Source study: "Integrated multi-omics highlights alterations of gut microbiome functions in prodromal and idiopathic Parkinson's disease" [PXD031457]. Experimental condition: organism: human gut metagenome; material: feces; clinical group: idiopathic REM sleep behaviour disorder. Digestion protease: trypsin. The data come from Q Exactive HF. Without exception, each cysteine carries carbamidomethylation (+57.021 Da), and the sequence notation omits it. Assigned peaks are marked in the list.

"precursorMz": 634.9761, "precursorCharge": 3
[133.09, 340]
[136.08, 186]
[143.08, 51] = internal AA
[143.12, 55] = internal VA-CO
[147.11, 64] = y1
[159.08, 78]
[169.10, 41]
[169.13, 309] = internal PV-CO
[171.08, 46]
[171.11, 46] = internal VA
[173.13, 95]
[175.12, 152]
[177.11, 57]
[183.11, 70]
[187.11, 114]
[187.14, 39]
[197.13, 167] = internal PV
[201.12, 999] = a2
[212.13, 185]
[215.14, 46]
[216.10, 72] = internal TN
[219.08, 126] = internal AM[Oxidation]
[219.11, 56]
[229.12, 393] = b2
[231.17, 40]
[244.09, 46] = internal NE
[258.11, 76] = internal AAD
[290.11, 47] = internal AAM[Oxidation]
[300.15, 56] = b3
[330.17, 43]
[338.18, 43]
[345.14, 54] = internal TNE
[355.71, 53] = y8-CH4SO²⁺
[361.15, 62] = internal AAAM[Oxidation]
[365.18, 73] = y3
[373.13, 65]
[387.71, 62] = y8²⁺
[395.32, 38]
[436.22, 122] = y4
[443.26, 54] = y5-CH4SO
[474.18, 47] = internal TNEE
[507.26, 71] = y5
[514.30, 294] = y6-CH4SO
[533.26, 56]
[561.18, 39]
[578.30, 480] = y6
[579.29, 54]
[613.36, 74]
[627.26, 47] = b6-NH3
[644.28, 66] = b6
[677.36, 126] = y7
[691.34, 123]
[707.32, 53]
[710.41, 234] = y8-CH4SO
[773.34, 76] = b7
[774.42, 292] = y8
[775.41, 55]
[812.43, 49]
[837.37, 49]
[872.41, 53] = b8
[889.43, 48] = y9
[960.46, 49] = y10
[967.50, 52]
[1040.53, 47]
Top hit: DLATNEEVAADPVAAAM[Oxidation]AK - firm
PTMs: oxidation on M17
Elemental formula: C79H131N21O31S
Monoisotopic mass: 1901.9041 Da
Precursor error: +1.3 ppm
Backbone bonds with an ion: 14 of 18
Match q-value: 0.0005